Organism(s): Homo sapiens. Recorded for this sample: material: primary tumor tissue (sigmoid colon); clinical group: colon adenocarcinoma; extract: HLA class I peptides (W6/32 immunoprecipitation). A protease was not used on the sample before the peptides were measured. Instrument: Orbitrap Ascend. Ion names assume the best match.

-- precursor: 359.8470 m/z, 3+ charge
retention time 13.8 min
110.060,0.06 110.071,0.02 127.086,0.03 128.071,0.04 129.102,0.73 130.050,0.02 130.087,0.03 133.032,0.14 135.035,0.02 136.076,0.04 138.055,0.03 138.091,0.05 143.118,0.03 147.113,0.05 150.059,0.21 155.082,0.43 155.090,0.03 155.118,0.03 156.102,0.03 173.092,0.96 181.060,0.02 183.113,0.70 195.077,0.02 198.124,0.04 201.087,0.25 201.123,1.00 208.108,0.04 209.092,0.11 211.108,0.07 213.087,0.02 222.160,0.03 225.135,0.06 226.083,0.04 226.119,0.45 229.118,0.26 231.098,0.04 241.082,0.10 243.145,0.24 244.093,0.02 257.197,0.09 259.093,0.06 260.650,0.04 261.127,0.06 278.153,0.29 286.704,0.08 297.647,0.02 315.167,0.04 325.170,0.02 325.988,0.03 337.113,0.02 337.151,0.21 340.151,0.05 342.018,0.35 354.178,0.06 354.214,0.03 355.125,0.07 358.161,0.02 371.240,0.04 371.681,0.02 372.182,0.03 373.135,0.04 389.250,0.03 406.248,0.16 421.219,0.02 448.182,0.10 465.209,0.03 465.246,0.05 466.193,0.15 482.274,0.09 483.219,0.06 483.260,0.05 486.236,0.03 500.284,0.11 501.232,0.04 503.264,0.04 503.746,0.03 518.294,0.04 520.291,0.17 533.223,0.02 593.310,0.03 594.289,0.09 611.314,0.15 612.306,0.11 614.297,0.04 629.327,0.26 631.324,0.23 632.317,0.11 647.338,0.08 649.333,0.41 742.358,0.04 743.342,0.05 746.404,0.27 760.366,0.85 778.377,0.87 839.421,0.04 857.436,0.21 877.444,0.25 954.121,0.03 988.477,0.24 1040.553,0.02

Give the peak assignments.
150.06 y1 +M
278.15 y2 +K
406.25 y3 +K
520.29 y4 +N
260.65 y4++
649.33 y5 +E
325.17 y5++
778.38 y6 +E
877.44 y7 +V
503.75 y8++ +E
201.09 b2 +AE
261.13 y2-NH3
503.26 y4-NH3
631.32 y5-H2O
760.37 y6-H2O
988.48 y8-H2O
173.09 a2
340.15 EVE-H2O internal
355.13 EEN-H2O internal
358.16 EVE internal
371.24 NKK internal
373.14 EEN internal
500.28 ENKK internal
501.23 EENK internal

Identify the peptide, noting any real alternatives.
AEVEENKKM
Estimated probability: 99%

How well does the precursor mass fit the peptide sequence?
Calc. m/z 359.8463, error +1.8 ppm.

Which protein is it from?
Chromodomain-helicase-DNA-binding protein 4 (CHD4, Q14839), residues 1522 to 1530.

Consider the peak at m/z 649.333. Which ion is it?
The signal at m/z 649.333 corresponds to y5, namely the last 5 residues (ENKKM), charge 1+.

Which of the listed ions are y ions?
y1, y2, y3, y4, y5, y6, y7 and y8.